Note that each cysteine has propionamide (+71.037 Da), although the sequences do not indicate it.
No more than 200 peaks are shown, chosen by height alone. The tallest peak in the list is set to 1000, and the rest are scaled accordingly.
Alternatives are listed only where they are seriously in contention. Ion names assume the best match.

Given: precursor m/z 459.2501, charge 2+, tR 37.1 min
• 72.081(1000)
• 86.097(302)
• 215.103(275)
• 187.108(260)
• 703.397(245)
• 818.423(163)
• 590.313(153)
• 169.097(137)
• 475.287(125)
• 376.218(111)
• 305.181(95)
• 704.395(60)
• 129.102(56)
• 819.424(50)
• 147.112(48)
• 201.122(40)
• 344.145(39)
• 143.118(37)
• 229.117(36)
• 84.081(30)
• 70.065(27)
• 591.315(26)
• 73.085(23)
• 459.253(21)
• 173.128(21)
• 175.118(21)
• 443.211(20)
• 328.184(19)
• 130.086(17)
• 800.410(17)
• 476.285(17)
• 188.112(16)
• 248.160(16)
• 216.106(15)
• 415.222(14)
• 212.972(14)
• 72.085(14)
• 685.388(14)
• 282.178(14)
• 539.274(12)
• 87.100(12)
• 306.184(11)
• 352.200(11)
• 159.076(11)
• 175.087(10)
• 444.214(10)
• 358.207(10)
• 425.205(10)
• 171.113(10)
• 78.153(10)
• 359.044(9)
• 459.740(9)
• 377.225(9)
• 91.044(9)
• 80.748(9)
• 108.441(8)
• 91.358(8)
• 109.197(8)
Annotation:
y1: 147.112
y2: 248.160
y3: 305.181
y4: 376.218
y5: 475.287
y6: 590.313
y7: 703.397
y7 2+: 352.200
y8: 818.423
b2: 215.103
b3: 328.184
b4: 443.211
y1-H2O: 129.102
y1-NH3: 130.086
y4-H2O: 358.207
y7-H2O: 685.388
y8-H2O: 800.410
b4-H2O: 425.205
a2: 187.108
internal-VA-CO: 143.118
internal-GT: 159.076
internal-VA: 171.113
internal-DL-CO: 201.122
internal-DL: 229.117
internal-DLD: 344.145
immonium V: 72.081
immonium K-NH3: 84.081
immonium L/I: 86.097
immonium V M+1: 73.085
immonium L/I M+1: 87.100
a2 M+1: 188.112
b2 M+1: 216.106
y3 M+1: 306.184
y4 M+1: 377.225
b4 M+1: 444.214
y6 M+1: 591.315
y7 M+1: 704.395
y8 M+1: 819.424
Best candidate: VDLDVAGTK
ID confidence: secure
Also possible: none
Molecular formula: C39H68N10O15
Calculated mass: 916.4866 Da
Mass error: -1.0 ppm
Share of listed intensity explained: 90%
Taxon: Bos taurus

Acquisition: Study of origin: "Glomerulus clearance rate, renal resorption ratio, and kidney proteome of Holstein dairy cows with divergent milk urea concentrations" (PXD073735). The sample analysed here came from Bos taurus. Sample conditions: strain: German Holstein; material: kidney cortex and medulla; medium: total mixed ration, 15% crude protein. The sample was digested using trypsin. The data come from Q Exactive HF.